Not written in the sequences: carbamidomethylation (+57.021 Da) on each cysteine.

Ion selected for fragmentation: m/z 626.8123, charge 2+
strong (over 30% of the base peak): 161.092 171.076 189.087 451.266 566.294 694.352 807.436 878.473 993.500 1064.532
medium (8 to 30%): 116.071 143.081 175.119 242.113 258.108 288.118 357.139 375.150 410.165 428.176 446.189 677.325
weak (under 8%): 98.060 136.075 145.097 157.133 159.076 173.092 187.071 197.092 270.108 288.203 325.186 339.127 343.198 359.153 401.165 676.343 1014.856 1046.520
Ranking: {"STADAIQDYIR": 0.99}
PTMs: none
Formula: C53H85N15O20
Calculated monoisotopic mass: 1251.6095 Da
Precursor error: +0.4 ppm
Backbone bonds with an ion: 9 of 10
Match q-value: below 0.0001
Species: Sordaria macrospora
Measured neutral mass: 1251.610 Da
Residues the ladder does not order: S1-T2
Fragment ions: y1 at 175.119, y2 at 288.203, y3 at 451.266, y4 at 566.294, y5 at 694.352, y6 at 807.436, y7 at 878.473, y8 at 993.500, y9 at 1064.532, b2 at 189.087, b4 at 375.150, b5 at 446.189, y5-H2O at 676.343, y5-NH3 at 677.325, y9-H2O at 1046.520, b2-H2O at 171.076, b3-H2O at 242.113, b4-H2O at 357.139, b5-H2O at 428.176, a2 at 161.092, int. TA-CO at 145.097, int. AD-CO at 159.076, int. TA at 173.092, int. AD at 187.071, int. ADA at 258.108, int. TAD-H2O at 270.108, int. TAD at 288.118, int. TADA at 359.153, Imm-Y at 136.075

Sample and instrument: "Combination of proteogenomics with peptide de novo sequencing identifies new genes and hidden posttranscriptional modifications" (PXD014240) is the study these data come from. The sample was prepared from Sordaria macrospora. The enzyme used for digestion was trypsin.